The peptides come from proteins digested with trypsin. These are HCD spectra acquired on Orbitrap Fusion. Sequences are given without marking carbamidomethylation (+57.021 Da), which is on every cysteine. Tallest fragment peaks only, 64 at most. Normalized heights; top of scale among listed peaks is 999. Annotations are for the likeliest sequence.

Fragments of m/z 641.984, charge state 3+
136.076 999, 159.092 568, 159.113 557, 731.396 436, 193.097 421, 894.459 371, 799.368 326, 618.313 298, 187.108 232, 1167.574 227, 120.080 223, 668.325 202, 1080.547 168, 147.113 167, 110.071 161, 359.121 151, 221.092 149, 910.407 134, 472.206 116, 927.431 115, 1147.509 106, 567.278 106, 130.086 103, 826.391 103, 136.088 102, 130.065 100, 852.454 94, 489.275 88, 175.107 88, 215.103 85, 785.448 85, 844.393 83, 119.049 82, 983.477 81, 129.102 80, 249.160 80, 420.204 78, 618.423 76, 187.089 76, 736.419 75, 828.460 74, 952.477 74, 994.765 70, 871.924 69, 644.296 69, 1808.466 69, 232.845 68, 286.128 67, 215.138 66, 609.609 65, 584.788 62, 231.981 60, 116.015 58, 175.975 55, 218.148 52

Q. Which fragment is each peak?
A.
y1 147.113
y4 489.275
y5 618.313
y6 731.396
y7 894.459
y8 1080.547
y9 1167.574
b2 187.108
b6 644.296
y1-H2O 129.102
y1-NH3 130.086
b8-H2O 826.391
a2 159.113
internal-VD 215.103
internal-DEN 359.121
internal-DENL 472.206
Y immonium 136.076
W immonium 159.092

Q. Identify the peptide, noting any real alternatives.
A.
- SVVDENLSWYLEDNIK (high)

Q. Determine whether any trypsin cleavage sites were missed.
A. None.

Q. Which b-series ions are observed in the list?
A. b2 and b6.

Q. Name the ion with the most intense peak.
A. m/z 136.076 is assigned as Y immonium, that is, the immonium ion of tyrosine.

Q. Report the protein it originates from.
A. Ceruloplasmin (Cp, P13635), residues 221 to 236.